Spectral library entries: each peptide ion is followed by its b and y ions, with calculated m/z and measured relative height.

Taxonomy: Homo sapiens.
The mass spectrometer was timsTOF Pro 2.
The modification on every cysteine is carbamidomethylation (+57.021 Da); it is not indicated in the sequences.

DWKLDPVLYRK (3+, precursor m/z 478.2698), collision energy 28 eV
- 302.114:0.247 = b2
- 378.190:0.348 = b6 2+
- 388.245:0.146 = y6 2+
- 466.277:0.429 = y3
- 543.293:0.182 = b4
- 566.348:0.227 = y9 2+
- 579.361:1.000 = y4
- 658.320:0.051 = b5
- 678.430:0.283 = y5
- 755.372:0.121 = b6
- 775.482:0.217 = y6
- 854.441:0.162 = b7
- 890.509:0.116 = y7
- 1003.594:0.131 = y8

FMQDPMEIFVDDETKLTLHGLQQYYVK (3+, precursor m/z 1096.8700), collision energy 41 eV
- 279.116:0.224 = b2
- 407.175:0.418 = b3
- 522.202:0.373 = b4
- 568.298:0.433 = y9 2+
- 700.366:0.328 = y5
- 750.295:0.299 = b6
- 879.338:1.000 = b7
- 992.422:0.328 = b8
- 1026.026:0.299 = y17 2+
- 1135.589:0.716 = y9
- 1146.040:0.448 = b19 2+
- 1149.094:0.164 = y19 2+
- 1205.636:0.567 = y20 2+
- 1238.558:0.373 = b10
- 1248.674:0.149 = y10
- 1384.204:0.448 = y23 2+
- 1441.718:0.985 = y24 2+
- 1505.747:0.328 = y25 2+
- 1571.749:0.194 = b26 2+
- 1590.900:0.433 = y13

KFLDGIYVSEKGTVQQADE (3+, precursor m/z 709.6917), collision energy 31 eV
- 263.087:0.216 = y2
- 276.171:0.278 = b2
- 334.124:0.302 = y3
- 389.255:0.142 = b3
- 419.229:0.235 = b7 2+
- 462.183:0.457 = y4
- 468.763:0.426 = b8 2+
- 504.282:0.611 = b4
- 512.279:0.154 = b9 2+
- 561.303:0.321 = b5
- 590.242:0.130 = y5
- 596.278:0.271 = y11 2+
- 640.848:0.346 = b11 2+
- 669.359:0.154 = b12 2+
- 674.387:1.000 = b6
- 719.882:0.284 = b13 2+
- 769.417:0.543 = b14 2+
- 812.397:0.161 = y15 2+
- 833.446:0.340 = b15 2+
- 837.451:0.161 = b7
- 847.379:0.395 = y8
- 869.910:0.228 = y16 2+
- 897.475:0.284 = b16 2+
- 932.994:0.191 = b17 2+
- 936.519:0.179 = b8
- 990.507:0.296 = b18 2+
- 1023.551:0.136 = b9
- 1104.517:0.062 = y10
- 1152.594:0.130 = b10
- 1191.549:0.204 = y11
- 1337.710:0.161 = b12

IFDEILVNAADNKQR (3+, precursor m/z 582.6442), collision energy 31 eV
- 261.160:0.255 = b2
- 330.675:0.443 = y5 2+
- 376.187:0.198 = b3
- 401.712:0.321 = y7 2+
- 431.272:0.538 = y3
- 458.733:1.000 = y8 2+
- 505.229:0.472 = b4
- 508.268:0.481 = y9 2+
- 545.315:0.245 = y4
- 564.810:0.509 = y10 2+
- 618.313:0.415 = b5
- 621.352:0.198 = y11 2+
- 660.342:0.274 = y5
- 685.873:0.189 = y12 2+
- 731.379:0.189 = y6
- 731.397:0.500 = b6
- 743.386:0.377 = y13 2+
- 802.417:0.217 = y7
- 816.921:0.434 = y14 2+
- 916.460:0.632 = y8
- 1015.528:0.745 = y9
- 1015.546:0.217 = b9
- 1128.612:0.481 = y10
- 1241.696:0.217 = y11

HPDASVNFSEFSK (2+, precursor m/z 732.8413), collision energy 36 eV
- 234.145:1.000 = y2
- 235.119:0.579 = b2
- 350.146:0.132 = b3
- 381.213:0.342 = y3
- 421.183:0.974 = b4
- 508.215:0.408 = b5
- 510.256:0.132 = y4
- 597.288:0.145 = y5
- 607.283:0.303 = b6
- 721.326:0.895 = b7
- 744.356:0.132 = y6
- 858.399:0.132 = y7
- 868.395:0.316 = b8
- 957.468:0.171 = y8
- 1044.500:0.290 = y9
- 1084.469:0.355 = b10
- 1115.537:0.329 = y10
- 1230.564:0.487 = y11
- 1231.538:0.184 = b11
- 1327.616:0.145 = y12

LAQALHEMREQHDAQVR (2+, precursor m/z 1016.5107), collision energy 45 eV
- 473.283:1.000 = y4
- 763.410:1.000 = b7
- 1050.551:0.393 = b9
- 1138.571:0.411 = y9
- 1179.594:0.179 = b10
- 1307.652:0.786 = b11
- 1559.738:0.786 = b13

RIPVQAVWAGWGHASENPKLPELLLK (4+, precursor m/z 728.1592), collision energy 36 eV
- 260.197:0.074 = y2
- 297.690:0.403 = b5 2+
- 333.208:0.584 = b6 2+
- 373.281:0.309 = y3
- 382.742:0.463 = b7 2+
- 466.314:1.000 = b4
- 475.782:0.174 = b8 2+
- 486.365:0.148 = y4
- 525.850:0.638 = y9 2+
- 539.811:0.396 = b10 2+
- 594.372:0.423 = b5
- 665.409:0.349 = b6
- 690.909:0.228 = y12 2+
- 712.460:0.329 = y6
- 726.427:0.067 = y13 2+
- 764.478:0.490 = b7
- 794.956:0.215 = y14 2+
- 808.926:0.168 = b15 2+
- 823.467:0.074 = y15 2+
- 825.544:0.215 = y7
- 930.469:0.315 = b17 2+
- 945.018:0.309 = y17 2+
- 950.557:0.074 = b8
- 953.639:0.235 = y8
- 980.536:0.262 = y18 2+
- 1021.594:0.570 = b9
- 1050.692:0.335 = y9
- 1073.576:0.322 = y19 2+
- 1078.616:0.208 = b10
- 1099.584:0.248 = b20 2+
- 1320.719:0.148 = y24 2+
- 1380.810:0.074 = y12
- 1588.906:0.067 = y14

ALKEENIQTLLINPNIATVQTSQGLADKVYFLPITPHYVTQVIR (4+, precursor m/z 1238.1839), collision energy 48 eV
- 288.203:0.153 = y2
- 556.814:1.000 = y9 2+
- 712.406:0.361 = y12 2+
- 1027.542:0.167 = b9
- 1112.621:0.139 = y9
- 1366.794:0.319 = b12
- 1423.806:0.556 = y12
- 1437.779:0.167 = y25 2+
- 1480.837:0.153 = b13

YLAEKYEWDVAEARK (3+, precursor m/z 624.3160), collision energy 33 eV
- 277.155:0.581 = b2
- 374.251:0.852 = y3
- 477.234:0.297 = b4
- 487.756:0.270 = y8 2+
- 503.294:0.446 = y4
- 574.331:1.000 = y5
- 599.774:0.149 = b9 2+
- 605.329:0.338 = b5
- 633.809:0.541 = y10 2+
- 673.399:0.270 = y6
- 697.857:0.919 = y11 2+
- 768.393:0.635 = b6
- 788.426:0.514 = y7
- 797.897:0.162 = y13 2+
- 974.505:0.297 = y8
- 1103.548:0.500 = y9
- 1266.611:0.392 = y10
- 1394.706:0.297 = y11

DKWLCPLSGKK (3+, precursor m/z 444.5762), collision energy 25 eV
- 275.208:0.072 = y2
- 332.229:0.331 = y3
- 395.218:0.166 = y7 2+
- 419.261:0.324 = y4
- 430.208:0.446 = b3
- 529.260:0.237 = b9 2+
- 532.345:0.324 = y5
- 543.293:1.000 = b4
- 629.398:0.317 = y6
- 703.323:0.309 = b5
- 789.429:0.072 = y7
- 902.513:0.072 = y8

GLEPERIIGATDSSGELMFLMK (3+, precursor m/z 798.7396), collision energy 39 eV
- 278.153:0.262 = y2
- 300.155:0.097 = b3
- 391.237:0.262 = y3
- 397.208:0.194 = b4
- 538.306:1.000 = y4
- 669.346:0.262 = y5
- 670.346:0.301 = b13 2+
- 682.352:0.456 = b6
- 713.862:0.417 = b14 2+
- 782.430:0.437 = y6
- 795.436:0.505 = b7
- 806.894:0.233 = b16 2+
- 908.520:0.379 = b8
- 911.473:0.340 = y7
- 965.541:0.524 = b9
- 968.494:0.204 = y8
- 1036.579:0.543 = b10
- 1048.032:0.456 = y19 2+
- 1055.526:0.262 = y9
- 1112.553:0.097 = y20 2+
- 1124.553:0.204 = b21 2+
- 1142.558:0.117 = y10
- 1252.653:0.291 = b12
- 1257.585:0.117 = y11
- 1339.685:0.097 = b13
- 1612.781:0.427 = b16

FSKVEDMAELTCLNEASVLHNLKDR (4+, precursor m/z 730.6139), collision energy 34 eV
- 353.674:0.594 = b6 2+
- 363.203:0.406 = b3
- 519.234:0.438 = b9 2+
- 541.309:0.797 = y9 2+
- 641.349:0.312 = y11 2+
- 698.371:0.484 = y12 2+
- 706.341:0.203 = b6
- 754.913:0.969 = y13 2+
- 782.427:0.406 = y6
- 834.928:0.766 = y14 2+
- 837.381:0.359 = b7
- 885.452:1.000 = y15 2+
- 908.418:0.172 = b8
- 941.994:0.984 = y16 2+
- 994.579:0.906 = y8
- 1006.515:0.516 = y17 2+
- 1037.461:0.578 = b9
- 1081.611:0.391 = y9

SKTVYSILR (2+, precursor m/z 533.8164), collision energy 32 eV
- 288.203:0.144 = y2
- 317.182:0.171 = b3
- 401.287:0.287 = y3
- 416.250:0.199 = b4
- 488.319:0.315 = y4
- 579.314:0.061 = b5
- 651.382:0.613 = y5
- 750.451:1.000 = y6
- 851.499:0.668 = y7

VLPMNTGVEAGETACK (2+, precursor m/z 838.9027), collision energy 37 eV
- 307.143:0.143 = y2
- 378.181:0.571 = y3
- 441.253:0.157 = b4
- 479.228:1.000 = y4
- 656.344:0.357 = b6
- 665.292:0.457 = y6
- 736.329:0.428 = y7
- 865.372:0.300 = y8
- 1122.510:0.643 = y11
- 1198.577:0.157 = b12
- 1236.552:0.143 = y12
- 1367.593:0.143 = y13
- 1464.646:0.171 = y14